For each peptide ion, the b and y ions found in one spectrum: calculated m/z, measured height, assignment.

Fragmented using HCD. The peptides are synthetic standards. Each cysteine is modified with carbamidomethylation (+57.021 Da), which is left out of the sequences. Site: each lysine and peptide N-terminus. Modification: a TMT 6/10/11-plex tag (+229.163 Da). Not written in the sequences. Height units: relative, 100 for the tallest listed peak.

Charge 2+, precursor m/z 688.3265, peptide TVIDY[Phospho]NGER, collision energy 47
<peaks>
175.119 | 100 y(1)
331.218 | 78 b(1)
430.286 | 61 b(2)
658.397 | 57 b(4)
543.370 | 22 b(3)
718.256 | 21 y(5)
361.183 | 18 y(3)
304.162 | 14 y(2)
475.226 | 9 y(4)
833.283 | 5 y(6)
946.367 | 4 y(7)
901.427 | 3 b(5)
1045.435 | 2 y(8)
</peaks>

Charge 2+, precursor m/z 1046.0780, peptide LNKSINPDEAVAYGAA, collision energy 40
<peaks>
670.901 | 100 b(8)++
735.422 | 75 b(9)++
770.940 | 37 b(10)++
1128.714 | 13 b(6)
343.254 | 9 b(1)
901.587 | 9 b(4)
814.555 | 7 b(3)
1014.671 | 6 b(5)
457.297 | 5 b(2)
820.475 | 5 b(11)++
161.092 | 4 y(2)
218.114 | 3 y(3)
1340.794 | 3 b(8)
855.993 | 2 b(12)++
1469.836 | 2 b(9)
381.177 | 1 y(4)
</peaks>

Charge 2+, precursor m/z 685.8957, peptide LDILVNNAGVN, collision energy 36
<peaks>
684.449 | 100 b(4)
783.518 | 67 b(5)
571.365 | 44 b(3)
897.561 | 33 b(6)
458.281 | 27 b(2)
133.061 | 24 y(1)
1139.662 | 16 b(9)
1011.604 | 13 b(7)
1082.641 | 9 b(8)
232.129 | 6 y(2)
343.254 | 4 b(1)
289.151 | 1 y(3)
</peaks>

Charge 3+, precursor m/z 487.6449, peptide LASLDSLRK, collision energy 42
<peaks>
366.750 | 100 y(4)++
376.276 | 54 y(1)
501.323 | 51 b(3)
729.434 | 48 b(5)
343.254 | 30 b(1)
414.291 | 30 b(2)
559.840 | 16 y(8)++
614.407 | 15 b(4)
816.466 | 12 b(6)
524.322 | 6 y(7)++
543.329 | 5 b(8)++
323.234 | 4 y(3)++
1118.673 | 4 y(8)
424.264 | 3 y(5)++
732.493 | 3 y(4)
1047.636 | 3 y(7)
266.692 | 2 y(2)++
480.806 | 2 y(6)++
847.520 | 2 y(5)
532.377 | 1 y(2)
</peaks>

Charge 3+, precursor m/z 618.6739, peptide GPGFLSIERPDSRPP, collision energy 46
<peaks>
456.257 | 100 y(4)
588.334 | 48 b(4)
441.266 | 32 b(3)
287.192 | 21 b(1)
369.224 | 20 y(3)
699.883 | 16 b(11)++
668.336 | 15 y(6)
701.418 | 15 b(5)
788.450 | 14 b(6)
116.071 | 6 y(1)
571.283 | 4 y(5)
593.843 | 4 b(9)++
384.244 | 3 b(2)
412.722 | 3 y(7)++
1030.577 | 3 b(8)
213.123 | 2 y(2)
901.534 | 2 b(7)
</peaks>

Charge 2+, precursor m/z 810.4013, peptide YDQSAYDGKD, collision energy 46
<peaks>
508.260 | 100 b(2)
548.324 | 51 y(3)
636.319 | 33 b(3)
723.351 | 32 b(4)
393.234 | 22 b(1)
794.388 | 17 b(5)
1072.479 | 14 b(7)
663.351 | 12 y(4)
826.414 | 7 y(5)
897.452 | 6 y(6)
957.452 | 6 b(6)
491.303 | 5 y(2)
984.484 | 4 y(7)
1112.542 | 3 y(8)
1129.500 | 3 b(8)
</peaks>

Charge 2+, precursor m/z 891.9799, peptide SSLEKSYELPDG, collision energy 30
<peaks>
748.424 | 100 b(9)++
691.882 | 92 b(8)++
854.464 | 42 b(11)++
288.119 | 30 y(3)
627.361 | 11 b(7)++
545.829 | 8 b(6)++
401.203 | 6 y(4)
646.361 | 6 b(4)
1382.757 | 6 b(8)
1495.841 | 5 b(9)
317.202 | 4 b(1)
404.234 | 3 b(2)
517.318 | 3 b(3)
796.950 | 3 b(10)++
1137.599 | 3 y(8)
1266.641 | 2 y(9)
</peaks>

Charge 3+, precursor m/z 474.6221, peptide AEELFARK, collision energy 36
<peaks>
559.292 | 100 b(3)
672.377 | 71 b(4)
432.287 | 37 y(5)++
376.276 | 35 y(1)
430.250 | 28 b(2)
819.445 | 21 b(5)
496.808 | 15 y(6)++
561.329 | 12 y(7)++
301.207 | 11 b(1)
890.482 | 9 b(6)
523.795 | 8 b(7)++
266.692 | 3 y(2)++
302.211 | 3 y(3)++
375.745 | 3 y(4)++
603.414 | 3 y(3)
750.482 | 3 y(4)
</peaks>

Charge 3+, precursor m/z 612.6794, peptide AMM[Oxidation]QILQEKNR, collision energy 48
<peaks>
301.207 | 100 b(1)
432.248 | 99 b(2)
175.119 | 76 y(1)
1016.605 | 18 y(6)
323.714 | 14 y(3)++
579.283 | 13 b(3)
289.162 | 12 y(2)
903.521 | 12 y(5)
646.420 | 10 y(3)
707.342 | 10 b(4)
508.806 | 8 y(6)++
775.462 | 8 y(4)
1129.689 | 6 y(7)
565.348 | 5 y(7)++
145.085 | 4 y(2)++
452.264 | 4 y(5)++
1257.748 | 3 y(8)
</peaks>

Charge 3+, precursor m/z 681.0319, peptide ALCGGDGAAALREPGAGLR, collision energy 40
<peaks>
570.336 | 100 y(6)
619.852 | 83 y(13)++
175.119 | 82 y(1)
301.207 | 60 b(1)
860.413 | 44 b(7)
803.392 | 40 b(6)
414.291 | 32 b(2)
574.322 | 27 b(3)
931.451 | 27 b(8)
877.446 | 21 b(17)++
699.378 | 19 y(7)
1002.488 | 18 b(9)
734.387 | 14 y(16)++
631.344 | 13 b(4)
1073.525 | 12 b(10)
688.365 | 11 b(5)
870.944 | 10 y(18)++
473.283 | 9 y(5)
671.859 | 9 b(12)++
933.988 | 9 b(18)++
345.224 | 7 y(3)
813.417 | 7 b(15)++
848.936 | 7 b(16)++
736.380 | 6 b(13)++
1186.609 | 6 b(11)
285.672 | 4 y(6)++
288.203 | 4 y(2)
520.304 | 4 y(10)++
591.341 | 4 y(12)++
416.262 | 3 y(4)
</peaks>

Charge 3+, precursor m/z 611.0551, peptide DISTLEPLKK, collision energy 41
<peaks>
345.197 | 100 b(1)
472.339 | 95 y(4)++
888.488 | 68 b(6)
646.361 | 55 b(4)
376.276 | 51 y(1)
943.670 | 50 y(4)
759.445 | 37 b(5)
458.281 | 36 b(2)
545.313 | 29 b(3)
687.442 | 16 y(8)++
733.534 | 14 y(2)
536.860 | 13 y(5)++
1072.713 | 11 y(5)
593.402 | 9 y(6)++
643.926 | 9 y(7)++
367.270 | 8 y(2)++
743.984 | 8 y(9)++
728.445 | 7 b(9)++
846.618 | 6 y(3)
985.540 | 6 b(7)
1098.624 | 6 b(8)
1185.797 | 6 y(6)
423.812 | 3 y(3)++
1373.877 | 3 y(8)
1286.845 | 2 y(7)
</peaks>